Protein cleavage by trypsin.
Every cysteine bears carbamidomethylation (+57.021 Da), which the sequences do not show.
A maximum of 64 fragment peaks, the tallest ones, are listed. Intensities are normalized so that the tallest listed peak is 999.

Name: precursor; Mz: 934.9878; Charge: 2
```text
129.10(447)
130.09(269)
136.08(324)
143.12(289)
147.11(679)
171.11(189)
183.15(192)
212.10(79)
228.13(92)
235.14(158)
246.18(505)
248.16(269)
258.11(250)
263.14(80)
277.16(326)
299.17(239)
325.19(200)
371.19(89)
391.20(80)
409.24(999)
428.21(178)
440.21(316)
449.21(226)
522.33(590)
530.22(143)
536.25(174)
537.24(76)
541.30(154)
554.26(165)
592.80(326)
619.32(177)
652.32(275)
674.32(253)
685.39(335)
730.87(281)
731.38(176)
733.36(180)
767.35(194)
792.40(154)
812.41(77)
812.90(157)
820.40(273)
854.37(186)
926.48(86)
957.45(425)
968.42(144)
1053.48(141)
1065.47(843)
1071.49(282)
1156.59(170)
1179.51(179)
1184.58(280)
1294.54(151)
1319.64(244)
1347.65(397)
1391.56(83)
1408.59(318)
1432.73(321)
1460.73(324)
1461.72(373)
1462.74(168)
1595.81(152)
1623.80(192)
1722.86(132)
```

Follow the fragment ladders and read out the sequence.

Given a precursor m/z of 934.9878 and a charge of 2+, the neutral mass equals 1867.961 Da.

y series, C-terminal end first, starting from the mass of water plus a proton (19.018):
y1 147.11: +128.09 = K
y2 246.18: +99.07 = V
y3 409.24: +163.06 = Y
y4 522.33: +113.09 = L/I
y5 685.39: +163.06 = Y
Last y ion to MH+: 1183.58 = a gap that this step does not resolve

Start at 1.007 (a proton) and follow the b series from the N-terminus:
b? 449.21: +448.20 = a gap that this step does not resolve
b? 619.32: +170.11 = a gap that fits A + V, or G + L/I (order open)
b? 733.36: +114.04 = N
b? 820.40: +87.04 = S
b? 957.45: +137.05 = H
b? 1071.49: +114.04 = N
b? 1184.58: +113.09 = L/I
b? 1347.65: +163.07 = Y
b? 1460.73: +113.08 = L/I
b? 1623.80: +163.07 = Y
b? 1722.86: +99.06 = V
Beyond the last b ion, up to the whole peptide (MH+, less water): 128.10 = K

Putting the steps together: <gap 448.20><gap 170.11>NSHNLYLYVK. This is not a full sequence. L = Leu or Ile.

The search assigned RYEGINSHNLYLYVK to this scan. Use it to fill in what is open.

RYE accounts for the 448.20 gap (calc. 448.207).
GI accounts for the 170.11 gap (calc. 170.106).
Total: 1867.958 Da calculated, 1867.961 Da from the precursor.

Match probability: 99%
Peak labels:
  129.10 y1-H2O
  130.09 y1-NH3
  136.08 Y immonium
  147.11 y1
  228.13 internal IN
  235.14 internal YV-CO
  246.18 y2
  263.14 internal YV
  277.16 internal LY
  391.20 internal NLY
  409.24 y3
  449.21 b3
  522.33 y4
  536.25 b9 2+
  592.80 b10 2+
  619.32 b5
  674.32 b11 2+
  685.39 y5
  730.87 b12 2+
  733.36 b6
  792.40 a7
  812.41 b13 2+
  820.40 b7
  926.48 precursor-NH3 2+
  957.45 b8
  1053.48 b9-H2O
  1071.49 b9
  1156.59 a10
  1184.58 b10
  1319.64 a11
  1347.65 b11
  1432.73 a12
  1460.73 b12
  1623.80 b13
  1722.86 b14
Apparently also in the isolation window: GLQELNETNANPLNDNPNSDSSTETK [z=3] - b2 171.11, y2 248.16, b3 299.17, b4 428.21, b5 541.30, y8 854.37, y9 968.42, y10 1065.47, y11 1179.51, y12 1294.54, y13 1408.59